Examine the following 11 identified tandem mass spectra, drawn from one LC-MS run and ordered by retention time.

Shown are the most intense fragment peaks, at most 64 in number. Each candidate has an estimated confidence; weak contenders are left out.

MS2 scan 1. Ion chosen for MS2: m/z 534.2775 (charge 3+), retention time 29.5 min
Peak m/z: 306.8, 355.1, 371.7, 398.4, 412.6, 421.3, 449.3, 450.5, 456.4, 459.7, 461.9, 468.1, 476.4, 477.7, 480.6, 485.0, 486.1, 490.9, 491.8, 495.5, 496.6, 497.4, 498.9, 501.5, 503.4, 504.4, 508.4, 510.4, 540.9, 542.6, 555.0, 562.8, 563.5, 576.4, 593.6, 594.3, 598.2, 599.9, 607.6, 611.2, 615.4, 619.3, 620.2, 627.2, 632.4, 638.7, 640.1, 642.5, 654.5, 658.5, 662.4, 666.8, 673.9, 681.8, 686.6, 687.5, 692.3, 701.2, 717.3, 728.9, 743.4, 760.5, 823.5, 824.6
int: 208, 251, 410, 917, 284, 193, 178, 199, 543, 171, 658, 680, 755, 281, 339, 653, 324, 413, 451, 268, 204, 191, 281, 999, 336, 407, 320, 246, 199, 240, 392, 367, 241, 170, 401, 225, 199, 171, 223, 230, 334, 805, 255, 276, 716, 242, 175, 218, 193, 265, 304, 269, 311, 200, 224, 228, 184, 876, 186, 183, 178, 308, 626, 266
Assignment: EAYLRAHQENLTR
Probability: 0.99
Formula: C68H109N23O22; Calculated monoisotopic mass: 1599.8118 Da; Share of listed intensity explained: 20%; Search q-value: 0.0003; Precursor neutral mass: 1599.811 Da
Fragment assignments: 421.3 = b7^2, 449.3 = y7^2 or a4, 485.0 = y8^2, 503.4 = y4, 562.8 = y9^2, 619.3 = y10^2, 632.4 = y5, 701.2 = y11^2, 760.5 = y6

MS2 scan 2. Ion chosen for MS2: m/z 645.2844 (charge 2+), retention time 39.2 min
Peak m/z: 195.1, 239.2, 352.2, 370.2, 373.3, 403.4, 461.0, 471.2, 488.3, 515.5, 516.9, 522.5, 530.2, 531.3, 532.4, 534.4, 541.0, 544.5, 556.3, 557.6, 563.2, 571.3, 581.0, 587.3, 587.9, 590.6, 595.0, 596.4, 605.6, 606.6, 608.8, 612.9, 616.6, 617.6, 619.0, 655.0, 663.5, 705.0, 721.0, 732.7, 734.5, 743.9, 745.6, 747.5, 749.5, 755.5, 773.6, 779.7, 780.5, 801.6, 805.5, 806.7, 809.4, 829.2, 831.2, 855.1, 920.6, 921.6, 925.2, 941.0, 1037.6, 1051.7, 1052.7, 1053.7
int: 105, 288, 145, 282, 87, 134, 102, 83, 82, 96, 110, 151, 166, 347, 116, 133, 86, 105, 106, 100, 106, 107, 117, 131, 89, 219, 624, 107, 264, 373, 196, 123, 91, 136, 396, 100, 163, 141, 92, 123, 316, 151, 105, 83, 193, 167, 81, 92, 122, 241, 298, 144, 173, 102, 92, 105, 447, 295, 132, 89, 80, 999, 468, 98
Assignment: THMDAAEMVER
Probability: 0.99
Formula: C51H84N16O19S2; Calculated monoisotopic mass: 1288.5540 Da; Share of listed intensity explained: 41%; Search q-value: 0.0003; Taxon: Haloferax volcanii; Precursor neutral mass: 1288.554 Da
Fragment assignments: 239.2 = b2, 352.2 = b3-H2O, 370.2 = b3, 403.4 = y3, 461.0 = y8^2, 534.4 = y4, 556.3 = b5, 595.0 = y10^2, 663.5 = y5, 734.5 = y6, 805.5 = y7, 920.6 = y8, 921.6 = y8 iso1, 1051.7 = y9, 1052.7 = y9 iso1

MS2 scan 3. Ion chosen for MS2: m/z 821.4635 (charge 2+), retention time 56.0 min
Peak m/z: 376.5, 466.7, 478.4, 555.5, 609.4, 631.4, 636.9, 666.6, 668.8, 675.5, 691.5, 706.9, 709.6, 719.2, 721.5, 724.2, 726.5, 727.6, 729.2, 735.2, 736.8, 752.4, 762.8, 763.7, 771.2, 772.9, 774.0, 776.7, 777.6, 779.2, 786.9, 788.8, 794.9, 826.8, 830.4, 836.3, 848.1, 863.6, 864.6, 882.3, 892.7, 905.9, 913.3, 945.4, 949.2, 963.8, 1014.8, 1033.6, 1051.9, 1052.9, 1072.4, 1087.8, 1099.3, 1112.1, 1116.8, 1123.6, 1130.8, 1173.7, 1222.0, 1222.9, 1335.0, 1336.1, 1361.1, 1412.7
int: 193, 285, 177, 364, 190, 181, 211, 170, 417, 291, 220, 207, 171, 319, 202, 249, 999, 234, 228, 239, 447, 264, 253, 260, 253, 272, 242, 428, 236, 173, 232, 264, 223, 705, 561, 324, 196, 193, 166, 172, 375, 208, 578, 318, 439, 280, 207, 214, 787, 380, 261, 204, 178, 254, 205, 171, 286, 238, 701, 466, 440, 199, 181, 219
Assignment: IGHIGLTSHGNPGLIR
Probability: 0.99
Formula: C72H120N24O20; Calculated monoisotopic mass: 1640.9111 Da; Share of listed intensity explained: 31%; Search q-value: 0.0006; Precursor neutral mass: 1640.912 Da
Fragment assignments: 478.4 = b5, 555.5 = y5, 709.6 = y7-NH3, 726.5 = y7, 727.6 = y7 iso1, 736.8 = y14^2, 863.6 = y8, 1033.6 = y10-H2O, 1051.9 = y10, 1052.9 = y10 iso1, 1087.8 = b11, 1222.0 = y12, 1222.9 = y12 iso1, 1335.0 = y13, 1336.1 = y13 iso1

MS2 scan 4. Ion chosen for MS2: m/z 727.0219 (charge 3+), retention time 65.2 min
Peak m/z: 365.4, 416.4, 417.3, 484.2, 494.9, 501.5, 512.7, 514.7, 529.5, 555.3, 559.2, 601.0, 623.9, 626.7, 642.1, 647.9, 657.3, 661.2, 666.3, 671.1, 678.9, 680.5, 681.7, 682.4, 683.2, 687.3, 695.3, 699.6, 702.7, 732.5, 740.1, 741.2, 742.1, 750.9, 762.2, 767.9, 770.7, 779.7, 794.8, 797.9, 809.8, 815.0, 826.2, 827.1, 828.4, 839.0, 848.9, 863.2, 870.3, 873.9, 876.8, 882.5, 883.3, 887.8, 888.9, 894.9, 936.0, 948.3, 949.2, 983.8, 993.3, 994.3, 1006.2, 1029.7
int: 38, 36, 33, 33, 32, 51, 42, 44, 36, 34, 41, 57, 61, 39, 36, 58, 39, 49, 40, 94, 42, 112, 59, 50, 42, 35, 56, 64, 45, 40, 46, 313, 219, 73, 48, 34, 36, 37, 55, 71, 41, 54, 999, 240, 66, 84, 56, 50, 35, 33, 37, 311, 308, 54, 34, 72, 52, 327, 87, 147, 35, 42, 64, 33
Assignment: GGVAMIGLGESDSESKAQESVK
Probability: 0.90
Formula: C89H151N25O36S; Calculated monoisotopic mass: 2178.0474 Da; Share of listed intensity explained: 37%; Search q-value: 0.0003; Taxon: Haloferax volcanii; Precursor neutral mass: 2178.044 Da
Fragment assignments: 741.2 = y14^2, 826.2 = y16^2, 882.5 = y17^2, 948.3 = y18^2, 983.8 = y19^2

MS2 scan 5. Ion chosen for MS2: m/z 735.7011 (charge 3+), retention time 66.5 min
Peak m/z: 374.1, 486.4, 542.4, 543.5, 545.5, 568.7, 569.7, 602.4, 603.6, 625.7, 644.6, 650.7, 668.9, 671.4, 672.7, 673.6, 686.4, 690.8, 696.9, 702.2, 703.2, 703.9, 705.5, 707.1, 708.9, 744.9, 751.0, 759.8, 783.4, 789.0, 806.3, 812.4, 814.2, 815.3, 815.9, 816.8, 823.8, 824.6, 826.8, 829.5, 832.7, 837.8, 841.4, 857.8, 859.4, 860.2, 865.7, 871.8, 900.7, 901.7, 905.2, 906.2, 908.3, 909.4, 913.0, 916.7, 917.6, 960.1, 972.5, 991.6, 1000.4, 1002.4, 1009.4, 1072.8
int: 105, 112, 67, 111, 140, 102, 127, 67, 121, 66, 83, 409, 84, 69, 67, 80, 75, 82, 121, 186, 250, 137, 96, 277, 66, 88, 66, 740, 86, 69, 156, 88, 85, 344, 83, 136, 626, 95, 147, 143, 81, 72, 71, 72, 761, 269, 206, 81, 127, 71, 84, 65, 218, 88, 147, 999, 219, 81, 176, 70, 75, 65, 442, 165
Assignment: TSGQDAQSMNITAGKAVAEAVR
Probability: 0.99
Formula: C89H153N29O34S; Calculated monoisotopic mass: 2204.0855 Da; Share of listed intensity explained: 44%; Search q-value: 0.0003; Taxon: Haloferax volcanii; Precursor neutral mass: 2204.081 Da
Fragment assignments: 542.4 = b6-H2O, 545.5 = y5, 644.6 = y6, 650.7 = y13^2, 671.4 = b7-NH3, 759.8 = y15^2, 823.8 = y16^2, 859.4 = y17^2, 900.7 = y9, 901.7 = y9 iso1, 916.7 = y18^2, 1009.4 = y20^2, 1072.8 = y11

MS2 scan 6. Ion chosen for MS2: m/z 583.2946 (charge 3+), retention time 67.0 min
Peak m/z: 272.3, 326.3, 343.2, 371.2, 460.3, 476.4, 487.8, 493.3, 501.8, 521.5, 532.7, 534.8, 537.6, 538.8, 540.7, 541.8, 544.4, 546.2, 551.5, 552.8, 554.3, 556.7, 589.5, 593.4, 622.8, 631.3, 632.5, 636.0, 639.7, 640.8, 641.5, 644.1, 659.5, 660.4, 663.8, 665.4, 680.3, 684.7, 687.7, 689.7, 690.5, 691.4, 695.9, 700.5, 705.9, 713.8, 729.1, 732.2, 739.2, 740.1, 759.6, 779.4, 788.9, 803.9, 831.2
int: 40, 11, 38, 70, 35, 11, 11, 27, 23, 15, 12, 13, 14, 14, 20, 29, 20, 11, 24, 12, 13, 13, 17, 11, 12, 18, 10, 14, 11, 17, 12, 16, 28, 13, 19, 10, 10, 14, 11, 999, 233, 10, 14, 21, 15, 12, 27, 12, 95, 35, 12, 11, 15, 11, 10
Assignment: GDVVPSEIPAKDAYMR
Probability: 0.90
Formula: C76H122N20O25S; Calculated monoisotopic mass: 1746.8611 Da; Share of listed intensity explained: 56%; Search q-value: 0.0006; Taxon: Haloferax volcanii; Precursor neutral mass: 1746.862 Da
Fragment assignments: 272.3 = b3, 371.2 = b4, 460.3 = y12^3, 493.3 = y13^3, 689.7 = y12^2, 739.2 = y13^2

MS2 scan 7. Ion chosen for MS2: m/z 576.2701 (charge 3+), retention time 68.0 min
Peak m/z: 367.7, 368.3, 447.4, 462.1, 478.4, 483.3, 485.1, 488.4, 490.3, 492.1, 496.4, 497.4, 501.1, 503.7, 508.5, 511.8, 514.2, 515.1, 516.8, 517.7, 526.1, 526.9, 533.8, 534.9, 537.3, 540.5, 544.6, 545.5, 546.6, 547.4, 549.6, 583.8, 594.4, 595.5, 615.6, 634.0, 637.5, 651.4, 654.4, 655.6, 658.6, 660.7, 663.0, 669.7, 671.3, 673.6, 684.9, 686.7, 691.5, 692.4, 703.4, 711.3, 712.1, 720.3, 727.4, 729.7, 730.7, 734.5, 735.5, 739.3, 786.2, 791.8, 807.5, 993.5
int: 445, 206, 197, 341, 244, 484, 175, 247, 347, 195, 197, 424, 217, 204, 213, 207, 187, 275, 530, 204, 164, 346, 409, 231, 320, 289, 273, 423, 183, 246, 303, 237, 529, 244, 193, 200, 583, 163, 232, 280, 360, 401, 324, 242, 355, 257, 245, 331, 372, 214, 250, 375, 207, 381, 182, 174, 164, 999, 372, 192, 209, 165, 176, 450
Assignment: TDKEGFDEAPFEVSR
Probability: 0.90
Formula: C75H111N19O28; Calculated monoisotopic mass: 1725.7846 Da; Share of listed intensity explained: 19%; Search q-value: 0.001; Precursor neutral mass: 1725.788 Da
Fragment assignments: 462.1 = b8^2, 490.3 = y4, 497.4 = b9^2, 637.5 = y5, 734.5 = y6, 735.5 = y6 iso1, 993.5 = b9

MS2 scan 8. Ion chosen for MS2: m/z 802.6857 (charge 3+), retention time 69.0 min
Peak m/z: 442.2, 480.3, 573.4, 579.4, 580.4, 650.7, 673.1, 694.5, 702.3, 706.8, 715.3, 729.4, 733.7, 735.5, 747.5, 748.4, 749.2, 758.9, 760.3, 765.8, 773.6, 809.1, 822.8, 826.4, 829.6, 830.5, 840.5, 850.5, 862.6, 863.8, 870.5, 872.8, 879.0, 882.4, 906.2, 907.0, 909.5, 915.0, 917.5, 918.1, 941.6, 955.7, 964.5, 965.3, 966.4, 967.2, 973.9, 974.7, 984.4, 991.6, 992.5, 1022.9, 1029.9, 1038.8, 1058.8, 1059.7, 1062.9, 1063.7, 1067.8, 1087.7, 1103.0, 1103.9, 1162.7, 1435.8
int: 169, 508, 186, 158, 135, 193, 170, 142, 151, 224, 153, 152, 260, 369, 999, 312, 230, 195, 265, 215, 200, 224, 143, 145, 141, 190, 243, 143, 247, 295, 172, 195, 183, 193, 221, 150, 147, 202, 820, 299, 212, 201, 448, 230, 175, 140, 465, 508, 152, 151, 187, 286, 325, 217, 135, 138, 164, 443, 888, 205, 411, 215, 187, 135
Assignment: DSAGEIAEDHFEEDNPAVVM[Oxidation]SK
Probability: 0.99
Formula: C100H152N26O41S; Calculated monoisotopic mass: 2405.0329 Da; Share of listed intensity explained: 34%; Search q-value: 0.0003; Taxon: Haloferax volcanii; Precursor neutral mass: 2405.035 Da
Fragment assignments: 442.2 = b5-H2O, 480.3 = y4, 573.4 = b6, 579.4 = y5, 706.8 = b13-H2O^2, 729.4 = y7-H2O or y20-H2O^3, 735.5 = y20^3, 747.5 = y7, 748.4 = y7 iso1, 760.3 = y13^2, 830.5 = b15^2, 879.0 = b16^2, 917.5 = y16^2, 973.9 = y17^2, 1038.8 = y18^2, 1103.0 = y20^2

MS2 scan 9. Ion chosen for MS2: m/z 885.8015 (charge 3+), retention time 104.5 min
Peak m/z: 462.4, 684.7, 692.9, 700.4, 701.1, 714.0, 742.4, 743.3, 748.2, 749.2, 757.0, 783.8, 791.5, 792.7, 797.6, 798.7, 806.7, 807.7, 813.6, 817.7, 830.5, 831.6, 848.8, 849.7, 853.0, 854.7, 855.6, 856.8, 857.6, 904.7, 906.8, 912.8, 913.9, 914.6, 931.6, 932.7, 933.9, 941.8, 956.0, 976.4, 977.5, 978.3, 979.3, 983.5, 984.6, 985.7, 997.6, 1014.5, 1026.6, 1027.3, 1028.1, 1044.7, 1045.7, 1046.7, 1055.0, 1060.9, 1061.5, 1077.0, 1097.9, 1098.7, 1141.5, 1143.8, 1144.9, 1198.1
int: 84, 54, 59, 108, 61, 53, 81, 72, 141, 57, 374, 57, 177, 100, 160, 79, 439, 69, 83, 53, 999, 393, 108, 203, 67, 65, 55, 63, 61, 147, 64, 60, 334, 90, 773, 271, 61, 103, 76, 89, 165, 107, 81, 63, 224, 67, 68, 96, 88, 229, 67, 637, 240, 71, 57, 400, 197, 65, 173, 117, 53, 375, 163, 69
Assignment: EVDGDIVQKGDDQIVITPTGISISR
Probability: 0.99
Formula: C113H191N31O42; Calculated monoisotopic mass: 2654.3763 Da; Share of listed intensity explained: 62%; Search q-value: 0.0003; Taxon: Haloferax volcanii; Precursor neutral mass: 2654.383 Da
Fragment assignments: 462.4 = y4, 700.4 = b13^2, 748.2 = b14-H2O^2, 757.0 = b14^2, 797.6 = b15-H2O^2, 806.7 = b15^2, 813.6 = y8-NH3, 830.5 = y8, 831.6 = y8 iso1, 904.7 = b17-H2O^2, 913.9 = b17^2, 914.6 = y9-NH3, 931.6 = y9, 932.7 = y9 iso1, 984.6 = b9, 985.7 = b9 iso1, 1014.5 = y19^2, 1044.7 = y10, 1045.7 = y10 iso1, 1097.9 = b21^2, 1143.8 = y11, 1144.9 = y11 iso1

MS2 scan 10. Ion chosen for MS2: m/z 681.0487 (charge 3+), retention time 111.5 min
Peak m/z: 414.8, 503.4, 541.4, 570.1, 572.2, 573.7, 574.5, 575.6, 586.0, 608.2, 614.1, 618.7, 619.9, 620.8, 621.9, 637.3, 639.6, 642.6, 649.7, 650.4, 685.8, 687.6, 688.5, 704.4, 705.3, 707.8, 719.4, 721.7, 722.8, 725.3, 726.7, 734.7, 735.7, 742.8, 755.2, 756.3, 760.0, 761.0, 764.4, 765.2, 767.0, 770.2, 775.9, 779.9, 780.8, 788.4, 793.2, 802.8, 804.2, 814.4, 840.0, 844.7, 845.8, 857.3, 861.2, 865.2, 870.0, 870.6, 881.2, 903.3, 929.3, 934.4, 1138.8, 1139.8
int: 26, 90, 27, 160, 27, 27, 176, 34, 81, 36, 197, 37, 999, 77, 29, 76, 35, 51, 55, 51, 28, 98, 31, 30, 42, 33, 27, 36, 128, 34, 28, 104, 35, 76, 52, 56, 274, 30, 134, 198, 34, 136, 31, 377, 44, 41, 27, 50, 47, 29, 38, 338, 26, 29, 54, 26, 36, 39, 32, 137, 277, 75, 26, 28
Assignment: AIPTASKTEVDQLLASLQR
Probability: 0.95
Formula: C88H153N25O30; Calculated monoisotopic mass: 2040.1215 Da; Share of listed intensity explained: 34%; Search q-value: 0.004; Taxon: Haloferax volcanii; Precursor neutral mass: 2040.124 Da
Fragment assignments: 503.4 = y4, 541.4 = b6, 574.5 = y5, 575.6 = y5 iso1, 619.9 = y17^3, 687.6 = y6, 688.5 = y6 iso1, 734.7 = b14^2, 770.2 = b15^2, 929.3 = y17^2

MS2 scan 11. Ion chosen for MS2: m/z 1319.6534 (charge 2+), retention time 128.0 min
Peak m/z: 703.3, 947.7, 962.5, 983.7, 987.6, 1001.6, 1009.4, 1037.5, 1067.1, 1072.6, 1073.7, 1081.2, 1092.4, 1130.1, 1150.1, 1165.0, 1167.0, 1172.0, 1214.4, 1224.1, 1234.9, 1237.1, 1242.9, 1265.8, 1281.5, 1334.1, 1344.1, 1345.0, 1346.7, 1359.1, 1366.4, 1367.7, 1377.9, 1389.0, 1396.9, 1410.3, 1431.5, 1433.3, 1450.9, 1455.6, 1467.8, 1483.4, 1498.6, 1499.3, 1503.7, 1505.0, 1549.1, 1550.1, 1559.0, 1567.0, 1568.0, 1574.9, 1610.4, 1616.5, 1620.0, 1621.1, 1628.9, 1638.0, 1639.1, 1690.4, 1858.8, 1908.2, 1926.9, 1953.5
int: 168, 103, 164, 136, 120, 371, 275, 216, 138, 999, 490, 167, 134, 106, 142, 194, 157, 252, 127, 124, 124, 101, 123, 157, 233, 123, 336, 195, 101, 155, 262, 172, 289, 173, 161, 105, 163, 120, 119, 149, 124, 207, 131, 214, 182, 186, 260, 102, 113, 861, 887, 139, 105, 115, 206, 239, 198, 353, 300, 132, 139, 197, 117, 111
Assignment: ALYDALSEFADVTAVAPATDQSAVGR
Probability: 0.90
Formula: C115H180N30O41; Calculated monoisotopic mass: 2637.2922 Da; Share of listed intensity explained: 49%; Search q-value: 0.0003; Taxon: Haloferax volcanii; Precursor neutral mass: 2637.292 Da
Fragment assignments: 983.7 = y10-H2O, 1001.6 = y10, 1072.6 = y11, 1073.7 = y11 iso1, 1172.0 = y12, 1242.9 = y13, 1344.1 = y14, 1345.0 = y14 iso1, 1396.9 = b13, 1467.8 = b14, 1549.1 = b15-H2O, 1550.1 = b15-H2O iso1, 1567.0 = b15, 1568.0 = b15 iso1, 1620.0 = b16-H2O, 1621.1 = b16-H2O iso1, 1628.9 = y17, 1638.0 = b16, 1639.1 = b16 iso1

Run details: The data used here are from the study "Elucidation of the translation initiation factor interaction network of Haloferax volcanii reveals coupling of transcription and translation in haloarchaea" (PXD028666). Derived from Haloferax volcanii. Sample details: material: cytoplasmic extract, nickel affinity eluate; extract: His6-tag co-affinity isolation, tryptic digest. The peptides result from digestion with trypsin. Acquisition: CID on LTQ Orbitrap Velos. Fragment tolerance: 0.5 m/z.